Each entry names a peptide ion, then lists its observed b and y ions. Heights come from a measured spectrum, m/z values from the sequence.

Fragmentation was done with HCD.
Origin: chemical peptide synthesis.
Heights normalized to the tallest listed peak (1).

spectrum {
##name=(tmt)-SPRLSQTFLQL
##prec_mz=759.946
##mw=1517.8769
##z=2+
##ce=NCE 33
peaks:
132.102|0.086 <y1>; 260.160|0.129 <y2>;
317.202|0.100 <b1>; 373.245|0.029 <y3>;
449.769|0.029 <b6^2>; 500.293|0.086 <b7^2>;
573.827|0.371 <b8^2>; 601.848|0.057 <y10^2>;
630.369|0.514 <b9^2>; 694.398|1.000 <b10^2>;
999.578|0.014 <b7>; 1146.647|0.043 <b8>;
1202.689|0.043 <y10>; 1259.731|0.071 <b9>
}

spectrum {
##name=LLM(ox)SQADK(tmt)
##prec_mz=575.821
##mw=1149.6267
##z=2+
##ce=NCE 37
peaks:
227.175|0.270 <b2>; 374.211|0.110 <b3>;
376.276|0.830 <y1>; 491.303|0.530 <y2>;
562.340|1.000 <y3>; 690.398|0.260 <y4>;
777.430|0.860 <y5>; 924.466|0.100 <y6>
}

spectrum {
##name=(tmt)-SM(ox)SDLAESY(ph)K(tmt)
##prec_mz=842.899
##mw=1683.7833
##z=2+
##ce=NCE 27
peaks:
317.202|0.220 <b1>; 376.276|0.260 <y1>;
464.238|0.200 <b2>; 551.270|0.120 <b3>;
619.305|0.100 <y2>; 666.297|1.000 <b4>;
706.337|0.530 <y3>; 779.381|0.300 <b5>;
835.380|0.550 <y4>; 850.418|0.260 <b6>;
906.417|0.350 <y5>; 979.460|0.320 <b7>;
1019.501|0.890 <y6>; 1066.492|0.070 <b8>;
1134.528|0.110 <y7>; 1221.560|0.080 <y8>;
1309.522|0.050 <b9>; 1368.596|0.050 <y9>
}

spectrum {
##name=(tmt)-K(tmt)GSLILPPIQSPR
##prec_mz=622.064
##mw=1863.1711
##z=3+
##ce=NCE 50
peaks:
175.119|0.180 <y1>; 272.172|0.220 <y2>;
294.218|0.040 <b1^2>; 322.728|0.120 <b2^2>;
349.203|0.030 <y6^2>; 359.204|0.100 <y3>;
366.244|1.000 <b3^2>; 397.730|0.020 <y7^2>;
422.786|0.550 <b4^2>; 479.328|0.390 <b5^2>;
487.262|0.150 <y4>; 535.871|0.170 <b6^2>;
587.428|0.130 <b1>; 600.346|0.110 <y5>;
644.450|0.090 <b2>; 689.465|0.040 <b9^2>;
697.399|0.330 <y6>; 731.482|0.270 <b3>;
794.452|0.330 <y7>; 844.566|0.180 <b4>;
907.536|0.060 <y8>; 957.650|0.070 <b5>;
1020.620|0.020 <y9>; 1070.734|0.010 <b6>;
1277.758|0.010 <y12>
}

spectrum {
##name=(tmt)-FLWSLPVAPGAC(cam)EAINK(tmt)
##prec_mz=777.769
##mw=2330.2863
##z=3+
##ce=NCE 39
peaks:
376.276|0.300 <y1>; 377.239|0.150 <b1>;
490.319|1.000 <y2>; 594.816|0.290 <y9^2>;
603.403|0.420 <y3>; 674.440|0.400 <y4>;
676.402|0.240 <b3>; 763.434|0.700 <b4>;
803.482|0.210 <y5>; 876.518|0.930 <b5>;
963.513|0.190 <y6>; 1034.550|0.060 <y7>;
1072.639|0.240 <b7>; 1091.572|0.090 <y8>;
1143.676|0.220 <b8>; 1188.624|0.300 <y9>;
1259.661|0.060 <y10>
}

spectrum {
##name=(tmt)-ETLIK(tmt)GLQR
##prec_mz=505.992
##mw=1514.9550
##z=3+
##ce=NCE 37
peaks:
175.119|0.667 <y1>; 359.213|0.222 <b1>;
460.260|0.278 <b2>; 472.316|0.111 <y6^2>;
473.283|0.167 <y4>; 522.347|0.500 <b5^2>;
528.858|0.167 <y7^2>; 550.858|1.000 <b6^2>;
573.345|0.500 <b3>; 579.382|0.444 <y8^2>;
607.400|0.611 <b7^2>; 671.429|0.722 <b8^2>;
686.429|0.222 <b4>; 830.541|0.111 <y5>;
943.625|0.056 <y6>
}